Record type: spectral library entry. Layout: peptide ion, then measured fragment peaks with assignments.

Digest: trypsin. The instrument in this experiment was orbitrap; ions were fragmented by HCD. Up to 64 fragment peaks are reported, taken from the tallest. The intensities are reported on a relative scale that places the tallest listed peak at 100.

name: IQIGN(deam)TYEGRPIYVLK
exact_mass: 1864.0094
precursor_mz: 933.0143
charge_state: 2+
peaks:
101.071 (Intensität 16) imm(Q)
103.723 (Intensität 11)
110.072 (Intensität 9)
120.081 (Intensität 12)
129.067 (Intensität 5)
129.103 (Intensität 31) y_1-H2O
130.087 (Intensität 11) y_1-NH3
131.118 (Intensität 42)
136.076 (Intensität 47) imm(Y)
147.113 (Intensität 22) y_1
159.092 (Intensität 9)
175.120 (Intensität 26)
183.150 (Intensität 8) int PI-CO
197.129 (Intensität 10)
201.125 (Intensität 14)
208.097 (Intensität 5)
211.145 (Intensität 9) int PI
214.156 (Intensität 21) a_2
225.124 (Intensität 18) b_2-NH3
226.119 (Intensität 5)
229.119 (Intensität 6)
242.151 (Intensität 100) b_2
260.198 (Intensität 18) y_2
261.158 (Intensität 5)
288.137 (Intensität 10)
304.131 (Intensität 7)
357.178 (Intensität 8)
358.213 (Intensität 5)
359.267 (Intensität 6) y_3
385.188 (Intensität 5)
419.206 (Intensität 5)
629.343 (Intensität 16)
646.371 (Intensität 6)
732.465 (Intensität 5) y_6
754.374 (Intensität 6)
867.462 (Intensität 6) y_15-H2O++
873.421 (Intensität 4)
889.473 (Intensität 11)
916.474 (Intensität 5)
930.447 (Intensität 6)
945.598 (Intensität 12) y_8
946.616 (Intensität 5)
1059.547 (Intensität 15)
1074.640 (Intensität 4) y_9
1146.582 (Intensität 8)
1152.544 (Intensität 5)
1237.697 (Intensität 11) y_10
1281.616 (Intensität 10)
1282.617 (Intensität 14)
1283.614 (Intensität 15)
1336.695 (Intensität 5)
1338.747 (Intensität 30) y_11
1364.690 (Intensität 6)
1375.681 (Intensität 7)
1382.690 (Intensität 11)
1453.780 (Intensität 15) y_12
1478.786 (Intensität 5)
1493.798 (Intensität 5)
1506.751 (Intensität 6) b_13
1510.792 (Intensität 53) y_13
1540.755 (Intensität 5)
1577.856 (Intensität 6)
1606.844 (Intensität 6) y_14-NH3
1623.878 (Intensität 36) y_14
Confidence: confident

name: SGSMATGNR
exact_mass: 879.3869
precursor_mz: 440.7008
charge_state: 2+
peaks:
102.055 (Intensität 6)
104.053 (Intensität 25) imm(M)
110.072 (Intensität 18)
112.087 (Intensität 4) imm(R-NH3)
115.087 (Intensität 3)
117.066 (Intensität 18) a_2
125.071 (Intensität 3)
129.103 (Intensität 42)
130.087 (Intensität 7)
136.076 (Intensität 4)
141.066 (Intensität 11) int TG-H2O
143.082 (Intensität 16)
145.061 (Intensität 36) b_2
147.113 (Intensität 10)
158.093 (Intensität 6) y_1-NH3
159.077 (Intensität 14) int TG
173.075 (Intensität 3)
173.093 (Intensität 6) int AT
175.091 (Intensität 4) int MA-CO
175.120 (Intensität 21) y_1
186.088 (Intensität 6)
187.072 (Intensität 13)
191.085 (Intensität 19) int SM-CO
203.086 (Intensität 3) int MA
204.098 (Intensität 8) a_3
214.083 (Intensität 16) b_3-H2O
219.080 (Intensität 9) int SM
232.094 (Intensität 37) b_3
240.135 (Intensität 7)
252.111 (Intensität 3)
255.110 (Intensität 4)
258.093 (Intensität 5)
269.125 (Intensität 11)
272.136 (Intensität 8) y_2-NH3
287.135 (Intensität 4)
289.163 (Intensität 4) y_2
312.131 (Intensität 4)
329.157 (Intensität 7) y_3-NH3
340.163 (Intensität 3)
346.184 (Intensität 19) y_3
376.195 (Intensität 4)
388.181 (Intensität 3) y_8-H2O++
413.179 (Intensität 3)
430.205 (Intensität 7) y_4-NH3
433.218 (Intensität 4)
447.232 (Intensität 57) y_4
467.734 (Intensität 3)
477.243 (Intensität 7)
500.259 (Intensität 9) y_5-H2O
501.245 (Intensität 4) y_5-NH3
514.276 (Intensität 4)
518.270 (Intensität 100) y_5
561.280 (Intensität 5)
604.322 (Intensität 6)
606.285 (Intensität 5)
632.319 (Intensität 4)
649.310 (Intensität 33) y_6
705.370 (Intensität 3)
735.330 (Intensität 9)
736.341 (Intensität 18) y_7
741.404 (Intensität 4)
788.355 (Intensität 3)
793.366 (Intensität 8) y_8
806.367 (Intensität 18)
Confidence: confident